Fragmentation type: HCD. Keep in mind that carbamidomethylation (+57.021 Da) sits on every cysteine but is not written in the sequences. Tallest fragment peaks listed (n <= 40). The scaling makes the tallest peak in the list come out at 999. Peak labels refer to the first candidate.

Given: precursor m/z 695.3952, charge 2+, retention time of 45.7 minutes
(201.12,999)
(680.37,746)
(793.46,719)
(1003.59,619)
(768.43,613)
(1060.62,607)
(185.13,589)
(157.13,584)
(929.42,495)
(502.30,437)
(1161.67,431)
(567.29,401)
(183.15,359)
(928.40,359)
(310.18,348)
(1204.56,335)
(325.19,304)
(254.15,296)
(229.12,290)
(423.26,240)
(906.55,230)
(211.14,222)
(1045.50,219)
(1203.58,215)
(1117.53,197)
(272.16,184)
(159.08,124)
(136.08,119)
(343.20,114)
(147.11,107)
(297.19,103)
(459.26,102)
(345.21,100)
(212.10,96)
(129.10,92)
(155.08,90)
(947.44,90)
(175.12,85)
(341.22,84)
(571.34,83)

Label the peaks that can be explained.
175.12  y1
567.29  y4
680.37  y5
793.46  y6
906.55  y7
1003.59  y8
502.30  y8 2+
1060.62  y9
1161.67  y10
229.12  b2
201.12  a2
155.08  internal GP
159.08  internal TG
183.15  internal PI-CO
211.14  internal PI
254.15  internal ITG-H2O
272.16  internal ITG
325.19  internal LQT-H2O
343.20  internal LQT
136.08  immonium Y

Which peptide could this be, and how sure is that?
DITGPIILQTYR
Confidence: 0.99

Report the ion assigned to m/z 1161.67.
The peak at m/z 1161.67 is assigned to y10, which represents the last 10 residues (TGPIILQTYR), charge 1+.